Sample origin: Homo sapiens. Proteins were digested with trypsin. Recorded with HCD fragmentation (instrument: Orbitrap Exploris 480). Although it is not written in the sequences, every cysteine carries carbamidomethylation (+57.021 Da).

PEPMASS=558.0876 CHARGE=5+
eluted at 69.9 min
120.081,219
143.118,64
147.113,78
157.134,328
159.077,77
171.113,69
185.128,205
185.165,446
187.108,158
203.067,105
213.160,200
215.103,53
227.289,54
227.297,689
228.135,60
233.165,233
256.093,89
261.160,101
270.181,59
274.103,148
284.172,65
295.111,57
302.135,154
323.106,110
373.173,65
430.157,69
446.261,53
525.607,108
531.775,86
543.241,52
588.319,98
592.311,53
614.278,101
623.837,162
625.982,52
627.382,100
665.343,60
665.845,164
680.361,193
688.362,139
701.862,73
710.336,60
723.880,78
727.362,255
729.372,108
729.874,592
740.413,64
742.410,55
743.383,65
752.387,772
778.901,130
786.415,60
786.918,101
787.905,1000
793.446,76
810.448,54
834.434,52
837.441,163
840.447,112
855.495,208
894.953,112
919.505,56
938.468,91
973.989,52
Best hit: ALINADELASDVAGAEALLDRHQEHK
How sure: 99%
Modifications: none
Formula: C118H192N36O42
Calculated mass: 2785.3995 Da
Cleavages seen: 16 of 25
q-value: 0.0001
Fragment assignments:
120.081,219 = ?
143.118,64 = internal VA-CO
147.113,78 = y1
157.134,328 = a2
159.077,77 = internal AS
171.113,69 = internal VA
185.128,205 = b2
185.165,446 = ?
187.108,158 = internal DV-CO
203.067,105 = internal SD
213.160,200 = ?
215.103,53 = internal DV
227.289,54 = ?
227.297,689 = ?
228.135,60 = internal IN
233.165,233 = ?
256.093,89 = internal ASD-H2O
261.160,101 = ?
270.181,59 = ?
274.103,148 = internal ASD
284.172,65 = y2
295.111,57 = ?
302.135,154 = internal SDV
323.106,110 = ?
373.173,65 = internal ASDV
430.157,69 = internal NADE
446.261,53 = ?
525.607,108 = y14(3+)
531.775,86 = y8(2+)
543.241,52 = ?
588.319,98 = y9(2+)
592.311,53 = ?
614.278,101 = ?
623.837,162 = y10(2+)
625.982,52 = y17(3+)
627.382,100 = ?
665.343,60 = ?
665.845,164 = ?
680.361,193 = ?
688.362,139 = y11(2+)
701.862,73 = ?
710.336,60 = b7-NH3
723.880,78 = y12(2+)
727.362,255 = b7
729.372,108 = ?
729.874,592 = ?
740.413,64 = ?
742.410,55 = ?
743.383,65 = y13-H2O(2+)
752.387,772 = y13(2+)
778.901,130 = y14-H2O(2+)
786.415,60 = ?
786.918,101 = ?
787.905,1000 = y14(2+)
793.446,76 = ?
810.448,54 = ?
834.434,52 = y6
837.441,163 = y15(2+)
840.447,112 = b8
855.495,208 = ?
894.953,112 = y16(2+)
919.505,56 = ?
938.468,91 = y17(2+)
973.989,52 = y18(2+)